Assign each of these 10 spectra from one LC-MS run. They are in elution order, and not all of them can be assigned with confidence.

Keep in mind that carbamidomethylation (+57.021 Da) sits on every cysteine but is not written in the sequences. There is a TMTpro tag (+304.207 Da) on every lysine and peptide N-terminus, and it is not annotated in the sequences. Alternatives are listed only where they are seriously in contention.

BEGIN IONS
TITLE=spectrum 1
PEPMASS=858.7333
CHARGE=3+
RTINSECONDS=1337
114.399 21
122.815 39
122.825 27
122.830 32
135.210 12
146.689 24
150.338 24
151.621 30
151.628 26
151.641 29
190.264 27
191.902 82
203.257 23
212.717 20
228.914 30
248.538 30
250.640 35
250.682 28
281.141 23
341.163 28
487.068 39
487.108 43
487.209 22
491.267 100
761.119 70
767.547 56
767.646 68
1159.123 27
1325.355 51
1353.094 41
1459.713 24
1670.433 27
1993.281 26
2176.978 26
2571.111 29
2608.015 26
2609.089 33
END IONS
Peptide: no peptide assigned

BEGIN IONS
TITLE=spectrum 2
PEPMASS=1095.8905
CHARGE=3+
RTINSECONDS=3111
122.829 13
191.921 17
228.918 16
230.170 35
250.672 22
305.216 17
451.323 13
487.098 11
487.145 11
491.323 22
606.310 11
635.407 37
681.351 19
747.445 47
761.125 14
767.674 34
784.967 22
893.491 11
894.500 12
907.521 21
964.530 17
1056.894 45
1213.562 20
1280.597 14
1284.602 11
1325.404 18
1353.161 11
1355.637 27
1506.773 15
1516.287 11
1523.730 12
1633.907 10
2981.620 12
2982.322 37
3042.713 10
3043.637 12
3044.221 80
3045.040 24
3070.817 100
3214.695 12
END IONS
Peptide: no peptide assigned

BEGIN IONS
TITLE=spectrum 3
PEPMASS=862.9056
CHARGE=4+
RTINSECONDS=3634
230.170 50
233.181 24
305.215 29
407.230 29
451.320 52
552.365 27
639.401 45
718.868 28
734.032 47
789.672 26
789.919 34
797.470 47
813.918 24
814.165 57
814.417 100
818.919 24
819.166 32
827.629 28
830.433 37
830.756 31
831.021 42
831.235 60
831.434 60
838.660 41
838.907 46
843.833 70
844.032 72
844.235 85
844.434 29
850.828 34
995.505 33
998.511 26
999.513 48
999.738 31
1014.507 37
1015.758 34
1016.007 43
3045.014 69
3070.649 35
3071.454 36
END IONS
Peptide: none found

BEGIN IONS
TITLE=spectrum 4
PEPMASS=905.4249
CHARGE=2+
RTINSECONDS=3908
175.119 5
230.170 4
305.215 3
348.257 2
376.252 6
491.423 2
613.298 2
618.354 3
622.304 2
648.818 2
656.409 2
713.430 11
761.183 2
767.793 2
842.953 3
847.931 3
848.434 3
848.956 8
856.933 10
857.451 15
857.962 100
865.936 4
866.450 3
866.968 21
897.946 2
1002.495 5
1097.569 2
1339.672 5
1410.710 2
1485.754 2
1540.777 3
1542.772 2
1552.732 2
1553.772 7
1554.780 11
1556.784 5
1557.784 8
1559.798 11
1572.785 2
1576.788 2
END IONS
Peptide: unidentified

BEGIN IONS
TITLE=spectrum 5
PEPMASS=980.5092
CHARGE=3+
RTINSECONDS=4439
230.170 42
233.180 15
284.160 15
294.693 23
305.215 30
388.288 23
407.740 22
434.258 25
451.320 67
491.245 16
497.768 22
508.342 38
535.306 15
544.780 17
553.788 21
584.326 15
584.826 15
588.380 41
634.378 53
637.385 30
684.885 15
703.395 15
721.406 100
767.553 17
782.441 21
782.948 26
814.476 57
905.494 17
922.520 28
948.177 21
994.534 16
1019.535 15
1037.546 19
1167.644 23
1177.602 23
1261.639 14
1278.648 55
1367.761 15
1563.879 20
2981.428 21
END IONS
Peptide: EVHECFLWVPFSHFSSHGK as its M+1 isotope
Assignment confidence: outside chance, 25%
Close rivals: AVFPDDMPTLSALPWEEREK (outside chance, 15%)
Explained peaks, assuming the first: 451.320 (y1); 508.342 (y2); 305.215 (tag ion); 434.258 (b1)

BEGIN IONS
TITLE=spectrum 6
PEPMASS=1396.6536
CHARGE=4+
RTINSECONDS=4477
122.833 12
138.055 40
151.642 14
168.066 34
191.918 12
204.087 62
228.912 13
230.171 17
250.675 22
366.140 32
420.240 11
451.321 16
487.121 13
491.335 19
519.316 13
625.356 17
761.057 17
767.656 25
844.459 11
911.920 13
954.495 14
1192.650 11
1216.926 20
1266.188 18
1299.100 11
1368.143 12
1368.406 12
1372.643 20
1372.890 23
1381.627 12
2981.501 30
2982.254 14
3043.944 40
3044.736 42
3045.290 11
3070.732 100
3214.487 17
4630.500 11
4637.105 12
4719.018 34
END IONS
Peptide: DAGGKPDQESEEVKFPCEGDQTAEEPESSDVS[+79.9663]SDSACANK
Assignment confidence: outside chance, 10%
Close rivals: DAGGKPDQESEEVKFPCEGDQTAEEPESS[+79.9663]DVSSDSACANK (outside chance, 10%); DAGGKPDQESEEVKFPCEGDQTAEEPES[+79.9663]SDVSSDSACANK (outside chance, 10%); DAGGKPDQESEEVKFPCEGDQTAEEPESSDVSS[+79.9663]DSACANK (outside chance, 10%)
Explained peaks, assuming the first: 625.356 (b7 2+); 451.321 (y1); 954.495 (y6); 519.316 (b5 2+); 420.240 (b1)

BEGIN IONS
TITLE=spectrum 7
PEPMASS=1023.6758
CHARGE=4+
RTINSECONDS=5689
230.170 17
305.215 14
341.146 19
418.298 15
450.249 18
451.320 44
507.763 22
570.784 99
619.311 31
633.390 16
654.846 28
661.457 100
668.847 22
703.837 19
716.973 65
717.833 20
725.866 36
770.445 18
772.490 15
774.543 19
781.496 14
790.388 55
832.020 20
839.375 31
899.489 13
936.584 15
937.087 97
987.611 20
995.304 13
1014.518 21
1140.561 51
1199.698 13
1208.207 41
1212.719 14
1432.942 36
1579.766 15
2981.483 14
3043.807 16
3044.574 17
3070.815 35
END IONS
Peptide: unknown

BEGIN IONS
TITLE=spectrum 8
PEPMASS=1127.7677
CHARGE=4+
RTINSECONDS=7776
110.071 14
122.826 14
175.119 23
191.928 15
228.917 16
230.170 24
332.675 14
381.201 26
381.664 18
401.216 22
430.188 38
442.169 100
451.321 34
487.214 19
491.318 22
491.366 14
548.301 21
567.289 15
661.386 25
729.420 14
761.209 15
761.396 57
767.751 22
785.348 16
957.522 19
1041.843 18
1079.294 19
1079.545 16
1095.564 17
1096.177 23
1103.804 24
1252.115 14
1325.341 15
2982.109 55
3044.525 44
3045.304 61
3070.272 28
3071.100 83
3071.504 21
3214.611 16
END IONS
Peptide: not identified

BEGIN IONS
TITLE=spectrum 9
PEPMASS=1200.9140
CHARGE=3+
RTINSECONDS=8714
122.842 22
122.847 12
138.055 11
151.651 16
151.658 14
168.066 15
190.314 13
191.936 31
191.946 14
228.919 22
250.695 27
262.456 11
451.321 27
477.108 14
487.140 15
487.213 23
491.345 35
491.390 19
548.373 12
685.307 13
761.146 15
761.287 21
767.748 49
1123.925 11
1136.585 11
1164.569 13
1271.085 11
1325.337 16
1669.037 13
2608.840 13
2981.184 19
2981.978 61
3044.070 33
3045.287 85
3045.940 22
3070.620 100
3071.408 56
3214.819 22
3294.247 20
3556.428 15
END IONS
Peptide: no peptide assigned

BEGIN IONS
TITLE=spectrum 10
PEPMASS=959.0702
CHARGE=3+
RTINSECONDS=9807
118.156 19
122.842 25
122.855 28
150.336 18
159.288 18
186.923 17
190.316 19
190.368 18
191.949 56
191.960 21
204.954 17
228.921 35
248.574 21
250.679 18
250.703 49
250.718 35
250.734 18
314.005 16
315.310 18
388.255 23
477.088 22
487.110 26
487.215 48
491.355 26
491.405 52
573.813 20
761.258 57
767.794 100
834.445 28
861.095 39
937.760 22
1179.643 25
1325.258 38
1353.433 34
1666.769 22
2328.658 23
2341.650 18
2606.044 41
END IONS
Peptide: not identified

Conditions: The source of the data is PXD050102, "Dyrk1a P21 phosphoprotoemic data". Taxonomy: Mus musculus. Experimental condition: material: whole brain; time: postnatal day 21; extract: phosphopeptide immunoaffinity enrichment. Proteins were digested with trypsin. Fragment spectra were generated by HCD and measured on Orbitrap Fusion.